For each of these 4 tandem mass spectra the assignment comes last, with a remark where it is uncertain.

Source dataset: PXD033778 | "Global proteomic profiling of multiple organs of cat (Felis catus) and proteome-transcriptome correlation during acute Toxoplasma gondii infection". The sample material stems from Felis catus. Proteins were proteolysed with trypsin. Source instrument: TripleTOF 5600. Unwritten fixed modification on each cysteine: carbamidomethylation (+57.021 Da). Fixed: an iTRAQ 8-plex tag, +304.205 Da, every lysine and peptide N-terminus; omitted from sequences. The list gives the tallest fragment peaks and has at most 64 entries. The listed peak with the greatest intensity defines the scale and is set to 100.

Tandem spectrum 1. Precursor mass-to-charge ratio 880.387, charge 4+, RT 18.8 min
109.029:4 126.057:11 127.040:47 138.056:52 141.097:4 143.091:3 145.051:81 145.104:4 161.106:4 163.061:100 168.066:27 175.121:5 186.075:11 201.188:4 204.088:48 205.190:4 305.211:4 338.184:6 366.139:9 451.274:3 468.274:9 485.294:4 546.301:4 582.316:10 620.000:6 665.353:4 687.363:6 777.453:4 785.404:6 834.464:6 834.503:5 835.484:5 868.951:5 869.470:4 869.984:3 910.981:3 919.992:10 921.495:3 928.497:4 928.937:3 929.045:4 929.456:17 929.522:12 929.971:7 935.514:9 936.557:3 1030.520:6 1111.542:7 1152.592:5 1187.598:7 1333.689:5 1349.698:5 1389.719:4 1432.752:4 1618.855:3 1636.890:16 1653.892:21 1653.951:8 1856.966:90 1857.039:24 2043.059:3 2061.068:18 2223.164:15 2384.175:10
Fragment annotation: 138.056 -> HexNAc fragment oxonium; 168.066 -> HexNAc-2H2O oxonium; 175.121 -> y1; 186.075 -> HexNAc-H2O oxonium; 204.088 -> HexNAc oxonium; 305.211 -> whole tag; 338.184 -> y2; 366.139 -> HexHexNAc oxonium; 451.274 -> y3; 468.274 -> b1; 582.316 -> b2; 687.363 -> Y2+++; 777.453 -> y6; 935.514 -> y8; 1030.520 -> Y2++; 1111.542 -> Y3++; 1653.892 -> Y0; 1856.966 -> Y1; 2384.175 -> Y4
Plausible peptides: {"YN(+1864.63)HTGQVVIYR": "fairly high"}
PTMs: an N-glycan of composition HexNAc2Hex9 on N2 | Theoretical neutral mass: 3517.5283 Da | Protein: VWFA domain-containing protein (ITGA1, A0ABI7XSL0) | Measured neutral mass: 3517.519 Da

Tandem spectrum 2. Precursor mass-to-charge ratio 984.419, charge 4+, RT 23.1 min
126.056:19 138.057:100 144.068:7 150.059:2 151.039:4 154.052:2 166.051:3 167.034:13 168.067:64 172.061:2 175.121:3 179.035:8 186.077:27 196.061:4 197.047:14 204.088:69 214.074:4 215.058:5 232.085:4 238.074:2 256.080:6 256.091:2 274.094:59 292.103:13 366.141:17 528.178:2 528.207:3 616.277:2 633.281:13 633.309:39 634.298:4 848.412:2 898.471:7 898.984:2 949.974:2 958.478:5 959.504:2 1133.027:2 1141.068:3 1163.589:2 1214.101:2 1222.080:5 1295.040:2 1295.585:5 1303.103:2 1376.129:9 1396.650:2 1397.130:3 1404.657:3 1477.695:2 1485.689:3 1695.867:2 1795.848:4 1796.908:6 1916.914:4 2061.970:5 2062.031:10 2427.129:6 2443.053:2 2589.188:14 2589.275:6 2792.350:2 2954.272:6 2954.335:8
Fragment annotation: no assignments
Plausible peptides: none found
Measured neutral mass: 3933.647 Da

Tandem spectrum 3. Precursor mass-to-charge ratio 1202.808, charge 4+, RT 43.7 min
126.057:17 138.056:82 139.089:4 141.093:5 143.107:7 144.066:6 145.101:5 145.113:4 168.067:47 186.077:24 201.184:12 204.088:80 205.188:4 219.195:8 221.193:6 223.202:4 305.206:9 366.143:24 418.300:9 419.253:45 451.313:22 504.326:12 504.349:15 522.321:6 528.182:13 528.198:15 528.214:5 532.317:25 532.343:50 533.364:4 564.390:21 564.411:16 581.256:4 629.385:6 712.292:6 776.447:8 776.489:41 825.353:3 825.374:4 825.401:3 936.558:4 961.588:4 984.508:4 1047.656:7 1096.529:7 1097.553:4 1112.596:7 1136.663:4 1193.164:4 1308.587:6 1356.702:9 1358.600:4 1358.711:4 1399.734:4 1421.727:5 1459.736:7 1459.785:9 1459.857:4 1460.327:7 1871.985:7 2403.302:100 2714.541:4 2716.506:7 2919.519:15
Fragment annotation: no assignments
Plausible peptides: unknown
Measured neutral mass: 4807.203 Da

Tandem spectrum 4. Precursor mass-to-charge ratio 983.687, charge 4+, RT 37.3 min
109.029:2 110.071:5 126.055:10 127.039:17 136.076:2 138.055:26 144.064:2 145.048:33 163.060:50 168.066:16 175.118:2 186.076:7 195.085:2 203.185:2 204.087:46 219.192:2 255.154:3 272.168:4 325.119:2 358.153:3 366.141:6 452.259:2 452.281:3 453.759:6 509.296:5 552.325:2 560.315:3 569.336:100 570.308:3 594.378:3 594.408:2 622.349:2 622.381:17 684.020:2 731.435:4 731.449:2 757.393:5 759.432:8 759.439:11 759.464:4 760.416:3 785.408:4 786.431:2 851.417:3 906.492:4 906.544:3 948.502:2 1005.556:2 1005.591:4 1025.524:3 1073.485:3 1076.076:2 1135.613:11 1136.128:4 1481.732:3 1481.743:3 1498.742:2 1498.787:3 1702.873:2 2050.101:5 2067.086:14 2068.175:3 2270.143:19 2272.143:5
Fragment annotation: 110.071 -> imm. H; 136.076 -> imm. Y; 138.055 -> HexNAc fragment oxonium; 144.064 -> HexNAc fragment oxonium; 168.066 -> HexNAc-2H2O oxonium; 175.118 -> y1; 186.076 -> HexNAc-H2O oxonium; 204.087 -> HexNAc oxonium; 272.168 -> y2; 366.141 -> HexHexNAc oxonium; 452.281 -> b1; 453.759 -> b5++; 509.296 -> b2; 552.325 -> y5-NH3; 560.315 -> b7++; 569.336 -> y5; 622.381 -> b3; 731.449 -> a4; 757.393 -> Y1+++; 759.439 -> b4; 785.408 -> y7; 1005.591 -> b6; 1135.613 -> Y1++; 1481.732 -> b10-NH3; 1498.742 -> b10; 2067.086 -> Y0; 2270.143 -> Y1
Plausible peptides: {"FGLHFVN(+1864.63)YTDPSLPR": "fairly high"}
PTMs: an N-glycan of composition HexNAc2Hex9 on N7 | Theoretical neutral mass: 3930.7234 Da | Protein: Lactase (A0ABI7ZB94) | Measured neutral mass: 3930.719 Da